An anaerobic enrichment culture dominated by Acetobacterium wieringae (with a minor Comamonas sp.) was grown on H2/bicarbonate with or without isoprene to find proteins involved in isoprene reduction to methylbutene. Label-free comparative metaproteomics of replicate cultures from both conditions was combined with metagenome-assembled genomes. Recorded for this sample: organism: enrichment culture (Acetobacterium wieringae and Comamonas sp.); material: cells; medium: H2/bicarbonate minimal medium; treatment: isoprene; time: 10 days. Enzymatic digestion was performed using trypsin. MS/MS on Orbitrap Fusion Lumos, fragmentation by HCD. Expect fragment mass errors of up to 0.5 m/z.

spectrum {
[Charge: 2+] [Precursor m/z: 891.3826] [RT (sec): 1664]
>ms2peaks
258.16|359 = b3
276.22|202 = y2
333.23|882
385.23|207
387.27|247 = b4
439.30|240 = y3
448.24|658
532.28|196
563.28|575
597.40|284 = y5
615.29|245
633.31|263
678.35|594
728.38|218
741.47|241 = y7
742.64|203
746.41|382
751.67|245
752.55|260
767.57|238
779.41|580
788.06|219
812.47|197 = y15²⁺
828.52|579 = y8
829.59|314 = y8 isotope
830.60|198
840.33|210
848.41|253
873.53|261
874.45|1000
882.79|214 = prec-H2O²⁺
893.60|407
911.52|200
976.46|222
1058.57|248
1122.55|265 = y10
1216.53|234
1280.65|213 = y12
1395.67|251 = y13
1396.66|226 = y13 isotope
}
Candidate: TGVEDGTFM(ox)SGSSAYEK
Confidence: 99%
Modifications: oxidation on M9
Chemical formula: C74H112N18O31S
Monoisotopic mass: 1780.7462 Da
Precursor mass error: +2.5 ppm
Precursor neutral mass: 1780.751 Da
Cleavage: one end was not made by the enzyme
Residues the ladder does not order: T1-G2, G6-T7, F8-M9, G11-S12, S13-A14, E16-K17